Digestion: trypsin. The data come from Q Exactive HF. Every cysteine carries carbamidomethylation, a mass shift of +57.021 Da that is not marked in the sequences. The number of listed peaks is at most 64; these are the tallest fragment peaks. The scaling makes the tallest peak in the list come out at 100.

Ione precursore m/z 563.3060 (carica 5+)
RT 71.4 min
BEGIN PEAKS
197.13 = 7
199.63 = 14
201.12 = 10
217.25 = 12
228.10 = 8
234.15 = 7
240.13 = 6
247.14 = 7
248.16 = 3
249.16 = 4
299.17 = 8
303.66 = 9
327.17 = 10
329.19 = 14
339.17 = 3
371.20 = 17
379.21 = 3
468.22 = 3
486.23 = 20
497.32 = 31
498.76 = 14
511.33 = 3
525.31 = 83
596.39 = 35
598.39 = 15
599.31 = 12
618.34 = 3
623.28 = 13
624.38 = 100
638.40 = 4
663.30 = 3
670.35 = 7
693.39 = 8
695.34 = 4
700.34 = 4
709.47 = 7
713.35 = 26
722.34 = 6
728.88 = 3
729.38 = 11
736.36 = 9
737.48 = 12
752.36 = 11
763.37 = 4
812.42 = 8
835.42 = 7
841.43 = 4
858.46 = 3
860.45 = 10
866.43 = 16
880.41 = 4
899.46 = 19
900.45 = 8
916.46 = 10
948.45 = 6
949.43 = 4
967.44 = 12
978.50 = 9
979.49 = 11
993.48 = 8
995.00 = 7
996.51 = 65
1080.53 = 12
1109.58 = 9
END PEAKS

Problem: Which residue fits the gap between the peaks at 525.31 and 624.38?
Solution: They sit 99.07 apart, and that matches valine (V) (residue mass 99.07).

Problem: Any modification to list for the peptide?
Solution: No, none.

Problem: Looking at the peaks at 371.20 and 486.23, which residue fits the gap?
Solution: Here the gap is 115.03, a match for aspartate (D) with its residue mass of 115.03.

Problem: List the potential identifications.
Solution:
1. ARTPVVLSGTVDLEHQLPSVNIDHSK 99%

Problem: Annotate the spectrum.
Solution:
y2	234.15
y3	371.20
y4	486.23
y5	599.31
y6	713.35
y7	812.42
y8	899.46
y9	996.51
y9(2+)	498.76
y10	1109.58
y15(2+)	866.43
y18(2+)	995.00
b3	329.19
b5	525.31
b6	624.38
b24(3+)	860.45
y4-H2O	468.22
y6-H2O	695.34
y9-H2O	978.50
y9-NH3	979.49
a5	497.32
a6	596.39
int PV	197.13
int LS	201.12
int HQL	379.21